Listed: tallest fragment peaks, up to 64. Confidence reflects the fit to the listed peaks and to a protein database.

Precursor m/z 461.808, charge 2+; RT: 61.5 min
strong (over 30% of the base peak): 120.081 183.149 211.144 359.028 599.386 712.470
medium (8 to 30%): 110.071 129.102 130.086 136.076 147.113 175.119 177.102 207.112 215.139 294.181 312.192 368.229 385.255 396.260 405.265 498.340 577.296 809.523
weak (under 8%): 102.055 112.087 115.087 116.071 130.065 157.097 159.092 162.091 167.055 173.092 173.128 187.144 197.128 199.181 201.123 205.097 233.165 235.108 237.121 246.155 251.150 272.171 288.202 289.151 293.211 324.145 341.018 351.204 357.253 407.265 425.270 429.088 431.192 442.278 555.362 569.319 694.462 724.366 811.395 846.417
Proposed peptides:
#1 LPLTLPIR, 99%
Chemical formula: C44H79N11O10 | Calculated monoisotopic mass: 921.6011 Da | Explained intensity: 57% | Backbone bonds with an ion: 7 of 7 | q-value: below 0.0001 | Source protein: GH10944p (EG:22E5.7, Q9W531) | Taxon: Drosophila melanogaster | Neutral mass: 921.601 Da | Residues the ladder does not order: none
Ions assigned:
y1: 175.119
y2: 288.202
y3: 385.255
y4: 498.340
y5: 599.386
y6: 712.470
y7: 809.523
y7^2+: 405.265
b2: 211.144
y3-NH3: 368.229
y6-H2O: 694.462
y7-H2O^2+: 396.260
b4-H2O: 407.265
a2: 183.149
int LT-CO: 187.144
int LT-H2O: 197.128
int LT: 215.139
int PLT-H2O: 294.181
int PLT: 312.192
imm(R-NH3): 112.087

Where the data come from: The specimen is from Drosophila melanogaster. Protease: trypsin. Which instrument and fragmentation? Q Exactive and HCD.